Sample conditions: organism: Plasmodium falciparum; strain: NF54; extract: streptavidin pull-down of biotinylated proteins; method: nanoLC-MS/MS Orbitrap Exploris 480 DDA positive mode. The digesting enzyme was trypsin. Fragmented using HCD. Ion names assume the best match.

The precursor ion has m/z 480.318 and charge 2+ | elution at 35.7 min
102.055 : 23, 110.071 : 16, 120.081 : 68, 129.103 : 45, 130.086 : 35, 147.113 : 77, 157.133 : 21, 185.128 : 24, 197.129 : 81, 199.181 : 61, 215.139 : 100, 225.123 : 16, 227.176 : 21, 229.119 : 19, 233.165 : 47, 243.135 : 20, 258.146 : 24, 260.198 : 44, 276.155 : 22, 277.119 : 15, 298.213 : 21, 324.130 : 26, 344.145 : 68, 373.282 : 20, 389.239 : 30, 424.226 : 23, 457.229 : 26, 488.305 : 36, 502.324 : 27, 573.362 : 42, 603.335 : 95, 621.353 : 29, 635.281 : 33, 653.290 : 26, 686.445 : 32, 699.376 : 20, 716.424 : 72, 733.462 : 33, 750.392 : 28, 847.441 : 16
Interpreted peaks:
* 147.113 = y1 +K
* 733.462 = y6
* 227.176 = b2 +II
* 129.103 = y1-H2O
* 130.086 = y1-NH3
* 716.424 = y6-NH3
* 199.181 = a2
* 120.081 = immonium F
Putative peptide: IIFLQVVK
Est. probability: 0.90
Modifications: none; Molecular formula: C48H82N10O10; Calculated monoisotopic mass: 958.6215 Da; Explained intensity: 28%; Backbone bonds with an ion: 2 of 7; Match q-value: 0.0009; Precursor neutral mass: 958.621 Da; Residues whose order the peaks leave open: F3-V7
Probably mixed in: EGHVETVLALLEK (3+, m/z 479.94): y2 276.155, b3 324.130, y3 389.239, y4 502.324, y5 573.362, b6 653.290, y6 686.445